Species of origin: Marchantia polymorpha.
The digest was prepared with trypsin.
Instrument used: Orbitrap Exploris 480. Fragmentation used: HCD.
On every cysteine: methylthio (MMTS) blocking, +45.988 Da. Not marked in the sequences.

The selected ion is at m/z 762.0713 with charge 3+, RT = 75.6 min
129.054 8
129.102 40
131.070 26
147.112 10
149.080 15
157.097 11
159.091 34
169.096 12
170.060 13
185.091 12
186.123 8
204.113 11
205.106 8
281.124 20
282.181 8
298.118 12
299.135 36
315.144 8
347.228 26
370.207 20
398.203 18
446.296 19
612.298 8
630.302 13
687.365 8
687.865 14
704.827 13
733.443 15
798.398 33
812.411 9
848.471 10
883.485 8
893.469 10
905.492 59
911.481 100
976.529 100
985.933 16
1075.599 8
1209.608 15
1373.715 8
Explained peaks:
mz,ion
147.112,y1+
347.228,y3+
446.296,y4+
733.443,y7+
848.471,y8+
905.492,y9+
976.529,y10+
1075.599,y11+
1373.715,y14+
687.365,y14++
630.302,b6+
798.398,b8+
911.481,b9+
1209.608,b12+
129.102,y1-H2O+
282.181,b3-NH3+
612.298,b6-H2O+
893.469,b9-H2O+
883.485,a9+
157.097,SP-CO internal
169.096,PA internal
185.091,SP internal
281.124,PSN-H2O internal
299.135,PSN internal
398.203,PSNV internal
Suggested sequence: VKADESPALPSNVAGDTSVVSLK 99%
Mods: none
Formula: C98H166N26O36
Theoretical neutral mass: 2283.1958 Da
Share of listed intensity explained: 74%
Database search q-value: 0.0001